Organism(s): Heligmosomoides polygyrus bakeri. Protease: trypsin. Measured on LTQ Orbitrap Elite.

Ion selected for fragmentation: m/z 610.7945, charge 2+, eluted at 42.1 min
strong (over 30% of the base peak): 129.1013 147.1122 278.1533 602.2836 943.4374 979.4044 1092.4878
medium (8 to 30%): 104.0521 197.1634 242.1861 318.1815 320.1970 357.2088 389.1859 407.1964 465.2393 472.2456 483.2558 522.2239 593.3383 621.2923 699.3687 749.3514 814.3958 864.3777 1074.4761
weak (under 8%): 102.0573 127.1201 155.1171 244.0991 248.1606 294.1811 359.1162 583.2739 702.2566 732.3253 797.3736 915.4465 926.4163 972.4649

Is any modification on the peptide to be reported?
Nope.

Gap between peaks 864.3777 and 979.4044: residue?
Subtraction gives 115.0267, which matches the residue mass of aspartate (D) (115.0269).

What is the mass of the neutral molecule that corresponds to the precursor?
The calculation (m/z − 1.00728) × 2 returns 1219.574 Da.

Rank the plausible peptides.
#1 KLDDQVDEMK (0.99)

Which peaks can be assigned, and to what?
129.1013  y1-H2O
979.4044  y8
602.2836  p-NH3 2+
1092.4878  y9
278.1533  y2
147.1122  y1
943.4374  b8
814.3958  b7
864.3777  y7
407.1964  y3
1074.4761  b9
749.3514  y6
522.2239  y4
472.2456  b4
389.1859  y3-H2O
242.1861  b2
621.2923  y5
104.0521  imm(M)
699.3687  b6
926.4163  b8-NH3
797.3736  b7-NH3
732.3253  y6-NH3
583.2739  b5-NH3
915.4465  a8

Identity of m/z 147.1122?
m/z 147.1122 is assigned as y1, that is, the last residue (K), charge 1+.

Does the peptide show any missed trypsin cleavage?
1 left uncut: after K1.